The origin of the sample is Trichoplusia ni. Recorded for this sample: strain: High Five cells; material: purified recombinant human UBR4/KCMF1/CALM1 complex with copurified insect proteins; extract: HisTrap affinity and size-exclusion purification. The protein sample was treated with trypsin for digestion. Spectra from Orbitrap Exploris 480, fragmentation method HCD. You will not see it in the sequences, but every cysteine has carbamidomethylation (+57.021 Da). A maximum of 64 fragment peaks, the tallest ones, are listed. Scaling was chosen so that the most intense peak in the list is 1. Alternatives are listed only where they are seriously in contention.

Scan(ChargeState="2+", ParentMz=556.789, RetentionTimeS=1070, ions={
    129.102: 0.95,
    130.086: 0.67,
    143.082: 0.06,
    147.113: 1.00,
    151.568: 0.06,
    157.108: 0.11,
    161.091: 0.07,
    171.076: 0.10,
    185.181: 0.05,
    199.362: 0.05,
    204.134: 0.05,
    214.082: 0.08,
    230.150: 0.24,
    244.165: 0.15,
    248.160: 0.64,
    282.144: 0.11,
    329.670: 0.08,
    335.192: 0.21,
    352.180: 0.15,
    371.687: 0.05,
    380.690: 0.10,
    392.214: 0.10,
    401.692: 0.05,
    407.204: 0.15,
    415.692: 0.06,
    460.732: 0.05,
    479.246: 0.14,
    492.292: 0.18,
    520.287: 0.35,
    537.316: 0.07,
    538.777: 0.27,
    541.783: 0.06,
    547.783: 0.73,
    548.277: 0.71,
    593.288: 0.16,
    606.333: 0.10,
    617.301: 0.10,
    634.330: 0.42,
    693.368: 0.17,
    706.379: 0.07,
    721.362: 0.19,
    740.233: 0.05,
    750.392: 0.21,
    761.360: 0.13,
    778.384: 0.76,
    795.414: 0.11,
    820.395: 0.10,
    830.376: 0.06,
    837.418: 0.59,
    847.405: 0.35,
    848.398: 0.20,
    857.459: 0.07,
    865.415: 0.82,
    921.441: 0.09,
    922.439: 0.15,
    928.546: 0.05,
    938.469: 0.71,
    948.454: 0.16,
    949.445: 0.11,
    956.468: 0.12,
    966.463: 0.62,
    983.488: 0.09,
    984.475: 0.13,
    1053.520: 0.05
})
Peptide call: RSYINSGSTK (prob. 0.99)
PTMs: none | Calculated monoisotopic mass: 1111.5622 Da | Cleavages seen: 8 of 9 | Observed mass: 1111.563 Da
Peaks accounted for:
m/z 129.102: y1-H2O+
m/z 130.086: y1-NH3+
m/z 147.113: y1+
m/z 230.150: y2-H2O+
m/z 248.160: y2+
m/z 335.192: y3+
m/z 352.180: b6-H2O++
m/z 380.690: b7-H2O++
m/z 392.214: y4+
m/z 407.204: b3+
m/z 479.246: y5+
m/z 492.292: a4+
m/z 520.287: b4+
m/z 547.783: parent-H2O++
m/z 548.277: parent-NH3++
m/z 593.288: y6+
m/z 606.333: a5+
m/z 617.301: b5-NH3+
m/z 634.330: b5+
m/z 693.368: a6+
m/z 706.379: y7+
m/z 721.362: b6+
m/z 750.392: a7+
m/z 761.360: b7-NH3+
m/z 778.384: b7+
m/z 837.418: a8+
m/z 847.405: b8-H2O+
m/z 865.415: b8+
m/z 938.469: a9+
m/z 948.454: b9-H2O+
m/z 949.445: b9-NH3+
m/z 956.468: y9+
m/z 966.463: b9+